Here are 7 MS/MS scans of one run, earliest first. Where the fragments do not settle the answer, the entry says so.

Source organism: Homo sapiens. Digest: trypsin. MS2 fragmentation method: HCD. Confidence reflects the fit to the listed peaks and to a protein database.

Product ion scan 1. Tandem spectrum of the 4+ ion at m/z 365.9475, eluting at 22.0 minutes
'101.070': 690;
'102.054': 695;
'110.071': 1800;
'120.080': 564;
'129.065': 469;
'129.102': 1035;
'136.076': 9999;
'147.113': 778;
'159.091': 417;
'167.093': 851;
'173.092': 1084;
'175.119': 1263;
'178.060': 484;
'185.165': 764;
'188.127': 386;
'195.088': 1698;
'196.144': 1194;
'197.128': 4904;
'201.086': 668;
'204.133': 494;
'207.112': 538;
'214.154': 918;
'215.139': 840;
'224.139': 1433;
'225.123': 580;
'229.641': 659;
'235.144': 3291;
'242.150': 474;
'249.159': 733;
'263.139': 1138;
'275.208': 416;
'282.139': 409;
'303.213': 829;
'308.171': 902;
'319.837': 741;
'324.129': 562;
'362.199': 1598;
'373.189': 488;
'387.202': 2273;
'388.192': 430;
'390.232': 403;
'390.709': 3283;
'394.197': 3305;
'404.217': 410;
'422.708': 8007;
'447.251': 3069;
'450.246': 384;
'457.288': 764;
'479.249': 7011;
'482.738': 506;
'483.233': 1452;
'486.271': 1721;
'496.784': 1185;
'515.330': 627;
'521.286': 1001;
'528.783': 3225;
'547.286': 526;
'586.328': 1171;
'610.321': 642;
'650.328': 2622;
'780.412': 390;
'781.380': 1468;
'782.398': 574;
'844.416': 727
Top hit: QLYVLGHEAM[+15.9949]KR - secure, 99%
Calculated monoisotopic mass: 1459.7606 Da; Bonds covered: 10 of 11; Neutral mass: 1459.761 Da; Order taken from the database: Q1-L2
Peaks accounted for:
  101.070 a1
  102.054 imm. E
  110.071 imm. H
  136.076 imm. Y
  167.093 GH-CO internal
  173.092 EA-CO internal
  175.119 y1
  195.088 GH internal
  201.086 EA internal
  214.154 a2
  224.139 b2-H2O
  225.123 b2-NH3
  235.144 YV-CO internal
  242.150 b2
  263.139 YV internal
  282.139 y7+++
  303.213 y2
  308.171 LGH internal
  319.837 y8+++
  324.129 GHE internal
  362.199 y6-CH4SO++
  387.202 b3-H2O
  390.709 y7-CH4SO++
  394.197 y6++
  422.708 y7++
  447.251 y8-CH4SO++
  450.246 y3
  457.288 y4-CH4SO
  479.249 y8++
  486.271 b4-H2O
  496.784 y9-CH4SO++
  521.286 y4
  528.783 y9++
  586.328 y5-CH4SO
  610.321 y10++
  650.328 y5
  780.412 y7-CH4SO
  844.416 y7

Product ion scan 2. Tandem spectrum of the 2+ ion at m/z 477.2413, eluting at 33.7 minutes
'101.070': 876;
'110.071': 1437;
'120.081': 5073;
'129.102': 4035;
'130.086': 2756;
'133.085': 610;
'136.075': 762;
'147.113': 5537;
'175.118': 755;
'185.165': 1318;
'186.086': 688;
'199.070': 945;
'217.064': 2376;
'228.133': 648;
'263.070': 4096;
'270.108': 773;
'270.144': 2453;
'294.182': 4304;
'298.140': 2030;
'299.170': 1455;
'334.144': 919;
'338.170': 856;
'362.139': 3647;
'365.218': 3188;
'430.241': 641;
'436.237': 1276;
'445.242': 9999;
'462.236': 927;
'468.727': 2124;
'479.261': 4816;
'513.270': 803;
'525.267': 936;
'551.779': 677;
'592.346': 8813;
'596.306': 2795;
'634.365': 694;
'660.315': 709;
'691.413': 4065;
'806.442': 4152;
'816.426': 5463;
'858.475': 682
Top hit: M[+15.9949]DVLNAFK - secure, 99%
Calculated monoisotopic mass: 952.4688 Da; Bonds covered: 7 of 7; Neutral mass: 952.468 Da; Order taken from the database: none
Peaks accounted for:
  120.081 imm. F
  129.102 y1-H2O
  130.086 y1-NH3
  147.113 y1
  186.086 NA internal
  199.070 b2-CH4SO
  228.133 LN internal
  263.070 b2
  294.182 y2
  298.140 b3-CH4SO
  299.170 LNA internal
  334.144 a3
  362.139 b3
  365.218 y3
  445.242 p-CH4SO++
  462.236 y4-NH3
  468.727 p-NH3++
  479.261 y4
  525.267 b5-CH4SO
  592.346 y5
  596.306 b6-CH4SO
  691.413 y6
  806.442 y7

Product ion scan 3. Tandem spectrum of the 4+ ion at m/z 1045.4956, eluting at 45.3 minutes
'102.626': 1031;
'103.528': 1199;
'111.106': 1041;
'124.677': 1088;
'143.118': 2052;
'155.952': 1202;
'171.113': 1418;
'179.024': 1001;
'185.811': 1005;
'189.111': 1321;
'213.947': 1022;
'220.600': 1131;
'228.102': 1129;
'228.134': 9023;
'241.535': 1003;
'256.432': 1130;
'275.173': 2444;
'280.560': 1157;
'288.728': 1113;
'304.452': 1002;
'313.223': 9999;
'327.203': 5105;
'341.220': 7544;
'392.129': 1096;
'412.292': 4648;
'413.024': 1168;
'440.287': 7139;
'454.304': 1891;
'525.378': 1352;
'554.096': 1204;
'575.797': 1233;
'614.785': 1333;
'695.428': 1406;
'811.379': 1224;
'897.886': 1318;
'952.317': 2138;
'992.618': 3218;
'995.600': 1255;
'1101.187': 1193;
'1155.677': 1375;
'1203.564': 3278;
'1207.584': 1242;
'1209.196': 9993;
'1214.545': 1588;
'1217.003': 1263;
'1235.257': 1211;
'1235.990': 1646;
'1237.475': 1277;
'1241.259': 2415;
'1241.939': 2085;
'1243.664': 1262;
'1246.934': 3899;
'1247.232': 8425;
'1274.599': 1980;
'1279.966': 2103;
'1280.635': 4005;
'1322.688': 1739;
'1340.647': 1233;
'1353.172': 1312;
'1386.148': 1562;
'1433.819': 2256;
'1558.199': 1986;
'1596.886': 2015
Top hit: LGGIVLPNDGQC[+57.0215]HLENNMYTMSHYYDYPSIAHLVQK via the M+1 peak - uncertain, 40%; or LGGIVLPNDGQC[+57.0215]HLEN[+0.9840]NMYTMSHYYDYPSIAHLVQK - outside chance, 5%; or LGGIVLPNDGQC[+57.0215]HLENN[+0.9840]MYTMSHYYDYPSIAHLVQK - outside chance, 5%
Neutral mass: 4177.953 Da (M+1 peak)
Peaks accounted for, taking the likeliest candidate:
  143.118 a2
  171.113 b2
  228.134 b3
  275.173 y2
  313.223 a4
  327.203 GGIV internal
  341.220 b4
  412.292 a5
  440.287 b5
  695.428 y6
  1207.584 b12-NH3
  1209.196 y30+++
  1214.545 b22-NH3++

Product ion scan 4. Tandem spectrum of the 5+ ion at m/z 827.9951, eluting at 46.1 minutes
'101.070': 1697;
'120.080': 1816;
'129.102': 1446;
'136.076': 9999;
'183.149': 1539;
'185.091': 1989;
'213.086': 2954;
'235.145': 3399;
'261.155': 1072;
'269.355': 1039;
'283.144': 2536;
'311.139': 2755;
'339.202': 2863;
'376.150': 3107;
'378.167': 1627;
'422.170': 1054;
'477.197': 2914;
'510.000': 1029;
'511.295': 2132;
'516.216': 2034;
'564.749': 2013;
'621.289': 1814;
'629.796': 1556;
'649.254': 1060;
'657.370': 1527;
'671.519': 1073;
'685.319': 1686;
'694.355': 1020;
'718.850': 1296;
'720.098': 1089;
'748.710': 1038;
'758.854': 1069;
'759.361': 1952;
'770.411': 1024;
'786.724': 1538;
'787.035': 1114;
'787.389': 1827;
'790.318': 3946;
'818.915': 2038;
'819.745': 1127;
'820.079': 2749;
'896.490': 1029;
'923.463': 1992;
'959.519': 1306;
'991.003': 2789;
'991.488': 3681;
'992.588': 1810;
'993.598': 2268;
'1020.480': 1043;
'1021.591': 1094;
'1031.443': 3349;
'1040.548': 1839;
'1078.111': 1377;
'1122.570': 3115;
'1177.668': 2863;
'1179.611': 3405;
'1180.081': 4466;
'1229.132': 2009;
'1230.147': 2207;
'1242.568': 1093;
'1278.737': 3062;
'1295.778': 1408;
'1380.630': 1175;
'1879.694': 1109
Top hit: YDNM[+15.9949]HIPGSPLQFYVDYVNC[+57.0215]GHVTAYGPGLTHGVVNK - probable, 90%
Calculated monoisotopic mass: 4134.9357 Da; Bonds covered: 12 of 36; Neutral mass: 4134.939 Da; Order taken from the database: Y1-I6, P7-S9, D16-Y17, N19-G27, P28-V35, N36-K37
Peaks accounted for:
  101.070 imm. Q
  120.080 imm. F
  129.102 y1-H2O
  136.076 imm. Y
  261.155 y2
  378.167 YVD internal
  511.295 y10++
  516.216 b9++
  564.749 b10++
  621.289 b11++
  685.319 b12++
  758.854 b13++
  759.361 b13++ M+1
  786.724 y22+++
  790.318 b6
  819.745 y23+++
  820.079 y23+++ M+1
  991.003 y19++
  1021.591 y10
  1031.443 b9
  1040.548 y20++
  1229.132 y23++

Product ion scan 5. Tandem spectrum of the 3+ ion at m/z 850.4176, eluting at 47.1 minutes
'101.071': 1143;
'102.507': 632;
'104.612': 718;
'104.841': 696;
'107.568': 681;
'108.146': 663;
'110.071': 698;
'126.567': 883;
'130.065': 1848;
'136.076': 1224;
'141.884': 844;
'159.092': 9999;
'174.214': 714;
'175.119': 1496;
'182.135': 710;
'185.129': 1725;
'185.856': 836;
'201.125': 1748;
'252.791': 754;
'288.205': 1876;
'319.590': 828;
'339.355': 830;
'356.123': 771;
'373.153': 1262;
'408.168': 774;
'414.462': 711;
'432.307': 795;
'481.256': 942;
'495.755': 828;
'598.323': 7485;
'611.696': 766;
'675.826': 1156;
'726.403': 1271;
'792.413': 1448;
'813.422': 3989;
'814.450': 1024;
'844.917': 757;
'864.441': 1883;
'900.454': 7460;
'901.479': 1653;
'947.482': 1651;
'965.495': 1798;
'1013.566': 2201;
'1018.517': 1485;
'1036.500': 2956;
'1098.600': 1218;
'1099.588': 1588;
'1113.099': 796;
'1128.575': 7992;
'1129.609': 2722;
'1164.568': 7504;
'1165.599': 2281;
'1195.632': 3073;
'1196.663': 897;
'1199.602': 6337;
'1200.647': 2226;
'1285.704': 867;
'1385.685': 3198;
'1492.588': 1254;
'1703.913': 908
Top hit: [+42.0106]-AVTLHDQGTAQWADLSSQFYLR - probable, 90%
Calculated monoisotopic mass: 2548.2347 Da; Bonds covered: 10 of 21; Neutral mass: 2548.231 Da; Order taken from the database: A1-A10, D14-L15, F19-Y20
Peaks accounted for:
  101.071 imm. Q
  110.071 imm. H
  136.076 imm. Y
  159.092 imm. W
  175.119 y1
  185.129 a2
  201.125 VT internal
  288.205 y2
  373.153 WAD internal
  598.323 y4
  675.826 b12++
  726.403 y5
  813.422 y6
  900.454 y7
  1036.500 b10
  1128.575 y9
  1164.568 b11
  1199.602 y10
  1385.685 y11

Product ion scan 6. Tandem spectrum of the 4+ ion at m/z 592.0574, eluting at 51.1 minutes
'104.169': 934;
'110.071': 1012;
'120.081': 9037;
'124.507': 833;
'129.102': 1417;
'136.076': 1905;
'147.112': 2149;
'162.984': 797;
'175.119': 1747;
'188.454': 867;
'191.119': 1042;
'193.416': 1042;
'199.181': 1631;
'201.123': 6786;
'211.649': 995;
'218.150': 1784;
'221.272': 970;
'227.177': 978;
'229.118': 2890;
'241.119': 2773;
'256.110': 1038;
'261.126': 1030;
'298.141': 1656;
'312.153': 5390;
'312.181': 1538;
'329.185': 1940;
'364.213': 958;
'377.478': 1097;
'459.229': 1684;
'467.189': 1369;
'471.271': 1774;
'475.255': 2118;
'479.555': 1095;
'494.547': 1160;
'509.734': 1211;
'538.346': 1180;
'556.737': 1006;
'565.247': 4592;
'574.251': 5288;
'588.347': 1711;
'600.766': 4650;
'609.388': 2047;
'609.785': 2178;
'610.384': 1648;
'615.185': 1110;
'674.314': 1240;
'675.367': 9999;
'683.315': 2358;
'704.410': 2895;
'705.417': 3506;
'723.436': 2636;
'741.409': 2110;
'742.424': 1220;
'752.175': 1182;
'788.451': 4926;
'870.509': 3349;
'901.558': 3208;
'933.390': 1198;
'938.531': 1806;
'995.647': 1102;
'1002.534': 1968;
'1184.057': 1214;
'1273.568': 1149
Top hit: NNNEKDM[+15.9949]ALTAFVLISLQEAK - probable, 90%
Calculated monoisotopic mass: 2364.1995 Da; Bonds covered: 9 of 20; Neutral mass: 2364.200 Da; Order taken from the database: N1-A8, L9-T10, V13-L14, S16-L17, Q18-E19
Peaks accounted for:
  120.081 imm. F
  129.102 y1-H2O
  147.112 y1
  199.181 LI-CO internal
  201.123 y2-NH3
  218.150 y2
  227.177 LI internal
  329.185 y3-H2O
  467.189 b8++
  475.255 y4
  565.247 b10-H2O++
  574.251 b10++
  600.766 b11-H2O++
  609.785 b11++
  674.314 b12-H2O++
  675.367 y6
  683.315 b12++
  788.451 y7
  933.390 b8
  938.531 y17-H2O++

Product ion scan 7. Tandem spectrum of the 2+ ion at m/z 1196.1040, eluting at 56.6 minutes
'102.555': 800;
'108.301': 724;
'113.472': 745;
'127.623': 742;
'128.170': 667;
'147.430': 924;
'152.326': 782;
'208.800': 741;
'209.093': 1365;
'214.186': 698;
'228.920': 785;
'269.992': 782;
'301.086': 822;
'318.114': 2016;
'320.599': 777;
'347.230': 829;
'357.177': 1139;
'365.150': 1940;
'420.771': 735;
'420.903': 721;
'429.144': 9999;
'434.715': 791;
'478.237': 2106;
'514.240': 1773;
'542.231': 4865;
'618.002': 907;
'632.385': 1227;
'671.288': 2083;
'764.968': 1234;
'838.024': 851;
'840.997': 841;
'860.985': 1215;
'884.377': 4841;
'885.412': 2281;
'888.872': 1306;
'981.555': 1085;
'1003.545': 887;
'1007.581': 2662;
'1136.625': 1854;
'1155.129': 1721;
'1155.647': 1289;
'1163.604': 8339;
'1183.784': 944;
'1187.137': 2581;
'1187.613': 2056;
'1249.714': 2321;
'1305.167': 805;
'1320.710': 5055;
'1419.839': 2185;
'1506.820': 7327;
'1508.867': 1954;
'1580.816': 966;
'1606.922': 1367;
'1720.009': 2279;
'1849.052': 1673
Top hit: [+42.0106]-QMQLENVSVALEFLDRESIK - uncertain, 60%
Neutral mass: 2390.193 Da
Peaks accounted for:
  347.230 y3
  632.385 y5
  885.412 b7
  1187.613 p-NH3++
  1320.710 y11
  1506.820 y13